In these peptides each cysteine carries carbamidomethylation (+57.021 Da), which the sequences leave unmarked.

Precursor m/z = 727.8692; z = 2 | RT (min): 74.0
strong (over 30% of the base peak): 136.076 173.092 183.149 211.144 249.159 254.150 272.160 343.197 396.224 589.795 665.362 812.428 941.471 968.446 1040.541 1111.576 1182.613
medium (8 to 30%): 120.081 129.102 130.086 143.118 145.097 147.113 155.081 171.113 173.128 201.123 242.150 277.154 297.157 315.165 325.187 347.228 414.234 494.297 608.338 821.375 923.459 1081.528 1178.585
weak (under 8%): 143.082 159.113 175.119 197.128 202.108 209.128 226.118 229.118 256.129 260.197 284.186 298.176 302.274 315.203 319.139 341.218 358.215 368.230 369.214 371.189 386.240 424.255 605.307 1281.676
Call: YIPLFSENASWK (0.99)
Elemental formula: C70H99N15O19; Matched intensity: 24%; Cleavages seen: 6 of 11; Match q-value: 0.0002; Taxon: Ectocarpus siliculosus
Matched peaks: y1 (147.113) | y5 (605.307) | y7 (821.375) | y8 (968.446) | y9 (1081.528) | y10 (1178.585) | y10^2+ (589.795) | b2 (277.154) | y1-18 (129.102) | y1-17 (130.086) | a2 (249.159) | internal PLF (358.215) | immonium F (120.081) | immonium Y (136.076)
Probable second peptide in the scan: ATVAAVEFGNFSLK [z=2] - b2 (173.092) | y2 (260.197) | b3 (272.160) | b4 (343.197) | y3 (347.228) | b5 (414.234) | y4 (494.297) | y5 (608.338) | y6 (665.362) | y7 (812.428) | y8 (941.471) | y9 (1040.541) | y10 (1111.576) | y11 (1182.613) | y12 (1281.676)

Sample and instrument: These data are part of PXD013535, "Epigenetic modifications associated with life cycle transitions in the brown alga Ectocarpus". This sample is of Ectocarpus siliculosus origin. Experimental condition: strain: Ec32; material: histones from isolated nuclei; extract: acid-extracted histones, SDS-PAGE gel band, protease digest. Proteolysis: trypsin. Acquisition details: instrument Q Exactive HF-X, fragmentation HCD.